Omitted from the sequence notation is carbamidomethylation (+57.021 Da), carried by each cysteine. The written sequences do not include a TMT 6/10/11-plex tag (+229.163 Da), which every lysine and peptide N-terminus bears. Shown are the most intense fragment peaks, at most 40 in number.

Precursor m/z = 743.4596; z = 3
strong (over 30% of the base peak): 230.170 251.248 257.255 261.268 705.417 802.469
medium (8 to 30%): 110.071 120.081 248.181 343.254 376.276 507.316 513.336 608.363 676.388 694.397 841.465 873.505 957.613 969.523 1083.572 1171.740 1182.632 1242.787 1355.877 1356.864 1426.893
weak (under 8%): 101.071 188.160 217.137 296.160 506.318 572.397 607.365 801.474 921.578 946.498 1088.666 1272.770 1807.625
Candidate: IQKEITALAPPTMK - near certain, 99%
Mods: only the fixed ones
Chemical formula: C93[13C]12H181N20[15N]3O26S
Calculated monoisotopic mass: 2227.3582 Da
Precursor mass error: -0.6 ppm
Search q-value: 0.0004
From protein: Actin (MGAL_10B092169A, A0A8B6GYR0)
Protein positions: 770-783
Protein's organism: Mytilus galloprovincialis
Matched peaks: 376.276 [y1+] | 507.316 [y2+] | 608.363 [y3+] | 705.417 [y4+] | 802.469 [y5+] | 873.505 [y6+] | 343.254 [b1+] | 957.613 [b4+] | 1171.740 [b6+] | 1242.787 [b7+] | 1355.877 [b8+] | 1426.893 [b9+] | 296.160 [int. PPT] | 101.071 [imm. Q] | 230.170 [whole tag]
Probably mixed in: LYTSFQNVVTTACHK (3+, m/z 743.07): 506.318 [b2+] | 513.336 [y2+] | 607.365 [b3+] | 694.397 [b4+] | 841.465 [b5+] | 946.498 [y6+] | 969.523 [b6+] | 1083.572 [b7+] | 1182.632 [b8+]

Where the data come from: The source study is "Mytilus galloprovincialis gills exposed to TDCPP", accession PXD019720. Species: Mytilus galloprovincialis. Recorded for this sample: run type: fraction series; material: gills; mixed conditions: control, solvent control (acetone) and TDCPP 10 µg/L at 7 and 28 days; extract: high pH reversed-phase peptide fraction; fraction: fraction 8. The digesting enzyme was trypsin. The peptides were measured on LTQ Orbitrap Elite.